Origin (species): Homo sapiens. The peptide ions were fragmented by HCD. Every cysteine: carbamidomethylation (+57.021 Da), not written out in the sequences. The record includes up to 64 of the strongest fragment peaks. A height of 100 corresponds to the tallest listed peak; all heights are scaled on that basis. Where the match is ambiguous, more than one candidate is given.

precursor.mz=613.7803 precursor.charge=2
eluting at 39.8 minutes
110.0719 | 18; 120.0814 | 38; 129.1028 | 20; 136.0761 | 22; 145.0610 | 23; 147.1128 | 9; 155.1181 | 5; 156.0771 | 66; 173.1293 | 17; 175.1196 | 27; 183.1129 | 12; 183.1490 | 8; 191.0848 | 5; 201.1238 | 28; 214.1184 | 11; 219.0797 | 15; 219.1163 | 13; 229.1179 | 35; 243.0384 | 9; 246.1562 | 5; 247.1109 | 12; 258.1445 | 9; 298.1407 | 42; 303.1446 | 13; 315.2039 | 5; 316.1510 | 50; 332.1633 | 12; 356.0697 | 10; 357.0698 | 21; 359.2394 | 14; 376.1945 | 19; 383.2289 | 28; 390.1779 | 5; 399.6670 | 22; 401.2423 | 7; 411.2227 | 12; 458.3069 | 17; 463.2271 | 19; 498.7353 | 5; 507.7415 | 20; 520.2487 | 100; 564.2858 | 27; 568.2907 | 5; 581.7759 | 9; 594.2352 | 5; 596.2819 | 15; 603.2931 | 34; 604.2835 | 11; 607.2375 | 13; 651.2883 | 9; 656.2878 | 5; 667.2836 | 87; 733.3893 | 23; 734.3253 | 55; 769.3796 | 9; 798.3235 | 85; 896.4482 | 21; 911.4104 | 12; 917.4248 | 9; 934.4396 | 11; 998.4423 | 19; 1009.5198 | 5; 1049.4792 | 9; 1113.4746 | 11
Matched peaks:
175.1196 y1
376.1945 y4
463.2271 y5
520.2487 y6
667.2836 y7
798.3235 y8
399.6670 y8++
911.4104 y9
998.4423 y10
1113.4746 y11
229.1179 b2
316.1510 b3
734.3253 y8-CH4SO
934.4396 y10-CH4SO
298.1407 b3-H2O
411.2227 b4-H2O
201.1238 a2
145.0610 int GS
332.1633 int SLM
Top hit: LDSLMM(+15.99)GSGSGR
Conf.: 90%
Lower-ranked matches: LDSLM(+15.99)MGSGSGR [5%]
Theoretical neutral mass: 1225.5431 Da | Error: +2.4 ppm | Cleavages seen: 9 of 11 | From protein: TLD domain-containing protein 2 (TLDC2, A0PJX2) | Measured neutral mass: 1225.546 Da